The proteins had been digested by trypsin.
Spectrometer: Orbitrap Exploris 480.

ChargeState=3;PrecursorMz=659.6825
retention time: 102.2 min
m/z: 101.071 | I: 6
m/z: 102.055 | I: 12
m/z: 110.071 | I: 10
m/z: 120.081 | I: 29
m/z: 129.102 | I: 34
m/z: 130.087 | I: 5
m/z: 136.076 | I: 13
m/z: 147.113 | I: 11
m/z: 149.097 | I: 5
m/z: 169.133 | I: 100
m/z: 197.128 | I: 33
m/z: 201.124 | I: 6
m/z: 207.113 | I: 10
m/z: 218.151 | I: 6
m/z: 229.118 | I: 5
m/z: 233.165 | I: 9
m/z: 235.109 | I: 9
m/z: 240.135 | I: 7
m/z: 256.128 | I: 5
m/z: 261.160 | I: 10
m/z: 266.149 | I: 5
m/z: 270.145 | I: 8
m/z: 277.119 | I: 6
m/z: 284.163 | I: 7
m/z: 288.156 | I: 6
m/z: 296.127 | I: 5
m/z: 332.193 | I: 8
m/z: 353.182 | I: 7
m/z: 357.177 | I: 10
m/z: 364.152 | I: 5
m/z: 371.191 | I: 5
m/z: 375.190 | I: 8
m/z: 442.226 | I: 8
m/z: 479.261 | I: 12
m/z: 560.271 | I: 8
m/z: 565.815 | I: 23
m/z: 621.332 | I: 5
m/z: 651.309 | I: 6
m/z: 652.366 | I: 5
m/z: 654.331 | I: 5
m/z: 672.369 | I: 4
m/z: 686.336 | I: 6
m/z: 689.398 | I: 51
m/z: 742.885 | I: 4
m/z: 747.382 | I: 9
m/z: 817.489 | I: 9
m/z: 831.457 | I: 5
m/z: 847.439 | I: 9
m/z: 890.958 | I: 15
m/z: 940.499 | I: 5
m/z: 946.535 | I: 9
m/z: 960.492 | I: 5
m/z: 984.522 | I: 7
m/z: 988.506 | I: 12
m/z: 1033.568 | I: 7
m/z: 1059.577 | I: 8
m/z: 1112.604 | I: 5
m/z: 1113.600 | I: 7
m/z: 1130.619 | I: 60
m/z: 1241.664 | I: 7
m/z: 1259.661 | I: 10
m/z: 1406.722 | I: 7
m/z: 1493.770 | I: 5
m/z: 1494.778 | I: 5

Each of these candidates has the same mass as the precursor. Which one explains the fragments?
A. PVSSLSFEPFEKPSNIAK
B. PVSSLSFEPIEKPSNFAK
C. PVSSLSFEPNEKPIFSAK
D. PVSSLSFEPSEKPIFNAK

Pick D, PVSSLSFEPSEKPIFNAK. b and y ions matched: 15 for A, 17 for B, 15 for C and 21 for D.

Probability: 0.99
What each peak is: 169.133 is a2; 1130.619 is y10; 689.398 is y6; 129.102 is y1-H2O; 197.128 is b2; 120.081 is imm F; 565.815 is y10(2+); 890.958 is y16(2+); 102.055 is imm E; 479.261 is y4; 147.113 is y1; 1259.661 is y11; 207.113 is internal SF-CO; 261.160 is internal IF; 847.439 is y15(2+); 946.535 is y8; 817.489 is y7; 233.165 is internal IF-CO; 747.382 is y13(2+); 235.109 is internal SF; 332.193 is y3; 375.190 is internal SSLS; 442.226 is internal PSEK; 270.145 is internal SSL-H2O; 1406.722 is y12; 284.163 is b3; 1113.600 is y10-NH3; 353.182 is b4-H2O; 1033.568 is y9; 240.135 is y4(2+); 1241.664 is y11-H2O; 218.151 is y2; 288.156 is internal SSL; 277.119 is internal FE; 201.124 is y2-NH3; 621.332 is y11-H2O(2+); 1112.604 is y10-H2O; 940.499 is y17(2+); 1494.778 is y13 M+1; 1493.770 is y13; 266.149 is b3-H2O; 652.366 is internal PSEKPI; 130.087 is y1-NH3; 371.191 is b4; 364.152 is internal SFE; 672.369 is y6-NH3